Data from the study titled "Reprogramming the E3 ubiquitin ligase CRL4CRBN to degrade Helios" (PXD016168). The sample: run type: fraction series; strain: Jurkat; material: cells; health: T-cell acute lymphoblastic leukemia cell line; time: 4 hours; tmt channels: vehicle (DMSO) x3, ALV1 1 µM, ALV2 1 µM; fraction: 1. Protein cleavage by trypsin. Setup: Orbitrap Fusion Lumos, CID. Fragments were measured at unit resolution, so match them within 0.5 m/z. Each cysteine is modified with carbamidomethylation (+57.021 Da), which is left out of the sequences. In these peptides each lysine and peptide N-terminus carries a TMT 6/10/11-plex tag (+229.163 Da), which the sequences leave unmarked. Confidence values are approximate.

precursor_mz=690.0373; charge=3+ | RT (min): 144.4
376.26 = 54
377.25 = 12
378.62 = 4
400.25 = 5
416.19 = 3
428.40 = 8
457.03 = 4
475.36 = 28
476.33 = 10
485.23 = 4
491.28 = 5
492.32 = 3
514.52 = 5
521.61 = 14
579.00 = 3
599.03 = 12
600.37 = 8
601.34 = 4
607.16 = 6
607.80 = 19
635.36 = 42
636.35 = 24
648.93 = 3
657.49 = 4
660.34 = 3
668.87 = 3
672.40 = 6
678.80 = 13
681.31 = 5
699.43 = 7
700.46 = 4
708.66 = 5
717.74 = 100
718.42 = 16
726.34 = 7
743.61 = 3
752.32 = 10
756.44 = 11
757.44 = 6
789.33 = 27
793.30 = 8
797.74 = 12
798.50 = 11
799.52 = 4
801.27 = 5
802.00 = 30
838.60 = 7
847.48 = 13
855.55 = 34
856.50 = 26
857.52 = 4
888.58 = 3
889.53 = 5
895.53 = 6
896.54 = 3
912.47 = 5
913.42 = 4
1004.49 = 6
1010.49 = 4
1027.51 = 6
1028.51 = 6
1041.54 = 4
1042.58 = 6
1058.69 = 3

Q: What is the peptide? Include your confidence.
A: VAAEVGVWDNYCVK
How sure: 99%
Could also be: none

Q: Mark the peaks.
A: 376.26 [y1] | 377.25 [y1 iso1] | 400.25 [b2] | 428.40 [b7²⁺] | 475.36 [y2] | 476.33 [y2 iso1] | 521.61 [b8²⁺] | 600.37 [b4] | 601.34 [b4 iso1] | 607.80 [y7²⁺] | 635.36 [y3] | 699.43 [b5] | 700.46 [b5 iso1] | 717.74 [b11²⁺] | 756.44 [b6] | 757.44 [b6 iso1] | 797.74 [b12²⁺] | 798.50 [y4] | 855.55 [b7] | 912.47 [y5] | 1010.49 [y6-NH3] | 1027.51 [y6] | 1041.54 [b8]

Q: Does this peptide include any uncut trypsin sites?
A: No missed sites.